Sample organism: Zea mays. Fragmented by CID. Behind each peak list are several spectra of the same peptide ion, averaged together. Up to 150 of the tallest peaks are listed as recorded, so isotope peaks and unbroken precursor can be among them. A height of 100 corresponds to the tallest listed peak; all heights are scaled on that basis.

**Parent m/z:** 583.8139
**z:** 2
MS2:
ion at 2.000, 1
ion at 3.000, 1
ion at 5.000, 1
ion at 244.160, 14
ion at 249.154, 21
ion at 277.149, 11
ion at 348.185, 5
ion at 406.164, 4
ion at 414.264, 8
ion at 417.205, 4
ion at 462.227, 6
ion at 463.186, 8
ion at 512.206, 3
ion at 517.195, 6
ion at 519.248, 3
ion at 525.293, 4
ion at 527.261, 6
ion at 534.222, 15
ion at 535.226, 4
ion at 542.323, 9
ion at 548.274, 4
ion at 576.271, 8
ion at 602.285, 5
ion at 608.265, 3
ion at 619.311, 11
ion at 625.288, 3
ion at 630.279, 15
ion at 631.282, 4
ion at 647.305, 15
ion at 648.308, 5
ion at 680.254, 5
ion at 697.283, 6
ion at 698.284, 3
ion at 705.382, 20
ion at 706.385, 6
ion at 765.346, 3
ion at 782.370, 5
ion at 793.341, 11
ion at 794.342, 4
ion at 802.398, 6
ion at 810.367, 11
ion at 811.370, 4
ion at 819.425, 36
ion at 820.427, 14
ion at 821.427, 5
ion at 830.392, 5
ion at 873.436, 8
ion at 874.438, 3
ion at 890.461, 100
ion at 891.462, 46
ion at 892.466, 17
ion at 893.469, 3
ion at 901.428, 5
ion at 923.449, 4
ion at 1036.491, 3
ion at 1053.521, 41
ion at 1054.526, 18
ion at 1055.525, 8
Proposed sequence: IYANYQGIPK
Posterior probability: 99%
Theoretical neutral mass: 1165.6132 Da | Protein: Small ribosomal subunit protein uS8c (rps8, P08530) | Protein's organism: Zea mays | Order not shown by the fragments: P9-K10
Marked peaks:
244.16,y(2)
249.15,a(2)
277.15,b(2)
348.19,b(3)
406.16,int. NYQ
414.26,y(4)
462.23,b(4)
463.19,int. NYQG
512.21,int. YANY
525.29,y(5)-NH3
527.26,y(9)²⁺
542.32,y(5)
608.27,b(5)-NH3
625.29,b(5)
705.38,y(6)
706.39,y(6) isotope
782.37,a(7)
793.34,b(7)-NH3
794.34,b(7)-NH3 isotope
802.40,y(7)-NH3
810.37,b(7)
811.37,b(7) isotope
819.43,y(7)
820.43,y(7) isotope
821.43,y(7) 2nd isotope
873.44,y(8)-NH3
874.44,y(8)-NH3 isotope
890.46,y(8)
891.46,y(8) isotope
892.47,y(8) 2nd isotope
893.47,y(8) 3rd isotope
923.45,b(8)
1036.49,y(9)-NH3
1053.52,y(9)
1054.53,y(9) isotope
1055.53,y(9) 2nd isotope